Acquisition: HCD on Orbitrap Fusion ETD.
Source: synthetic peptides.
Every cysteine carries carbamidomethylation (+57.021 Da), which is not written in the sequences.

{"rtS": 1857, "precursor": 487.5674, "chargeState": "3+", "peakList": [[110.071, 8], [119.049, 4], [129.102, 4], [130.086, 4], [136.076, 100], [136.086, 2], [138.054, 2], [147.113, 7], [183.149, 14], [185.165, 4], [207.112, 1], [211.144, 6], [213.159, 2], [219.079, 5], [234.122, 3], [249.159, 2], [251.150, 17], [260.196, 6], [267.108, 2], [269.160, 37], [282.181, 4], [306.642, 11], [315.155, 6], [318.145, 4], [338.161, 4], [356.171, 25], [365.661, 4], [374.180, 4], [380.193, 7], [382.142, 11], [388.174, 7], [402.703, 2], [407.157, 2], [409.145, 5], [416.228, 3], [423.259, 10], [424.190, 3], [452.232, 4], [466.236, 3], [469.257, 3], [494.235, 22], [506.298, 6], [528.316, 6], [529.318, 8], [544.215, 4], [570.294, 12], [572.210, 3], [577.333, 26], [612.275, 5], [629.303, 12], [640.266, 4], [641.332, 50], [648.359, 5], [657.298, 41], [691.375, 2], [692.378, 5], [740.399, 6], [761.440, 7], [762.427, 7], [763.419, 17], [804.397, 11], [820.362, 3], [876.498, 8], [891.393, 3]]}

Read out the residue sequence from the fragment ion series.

The neutral mass is 1459.680 Da for the 3+ precursor at m/z 487.5674.

With water plus a proton (19.018) as the starting point, the y ladder from the C-terminus reads:
y1 147.113: +128.095 = K
y2 260.196: +113.083 = L/I
y3 423.259: +163.063 = Y
y4 570.294: +147.035 = M(+15.99)
y5 641.332: +71.038 = A
y6 804.397: +163.065 = Y
Subtracting the last y ion from MH+: 656.29 = a gap that this step does not resolve

We read the b series from the N-terminus, starting from a proton (1.007):
b2 251.150: +250.143 = a gap, perhaps H + L/I
b3 380.193: +129.043 = E
b4 494.235: +114.042 = N
b5 657.298: +163.063 = Y
b6 820.362: +163.064 = Y
b7 891.393: +71.031 = A

The steps fix [gap 250.143]ENYYAM[Oxidation]YLK, where a mass stands for residues that they leave open. L is written for L/I.

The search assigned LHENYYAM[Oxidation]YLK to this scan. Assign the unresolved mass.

The gap of 250.143 is LH, calculated 250.143.
Total: 1459.681 Da calculated, 1459.680 Da from the precursor.

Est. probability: 0.99
Annotated peaks: 147.113 [y1+ +K], 260.196 [y2+ +L], 423.259 [y3+ +Y], 570.294 [y4+ +M[Oxidation]], 641.332 [y5+ +A], 804.397 [y6+ +Y], 402.703 [y6++], 251.150 [b2+ +LH], 380.193 [b3+ +E], 494.235 [b4+ +N], 657.298 [b5+ +Y], 820.362 [b6+ +Y], 891.393 [b7+ +A], 129.102 [y1-H2O+], 130.086 [y1-NH3+], 506.298 [y4-CH4SO+], 577.333 [y5-CH4SO+], 740.399 [y6-CH4SO+], 640.266 [b5-NH3+], 466.236 [a4+], 629.303 [a5+], 219.079 [int. AM[Oxidation]], 267.108 [int. HE], 382.142 [int. YAM[Oxidation]], 407.157 [int. ENY], 424.190 [int. M[Oxidation]YL], 544.215 [int. HENY], 110.071 [imm H], 136.076 [imm Y]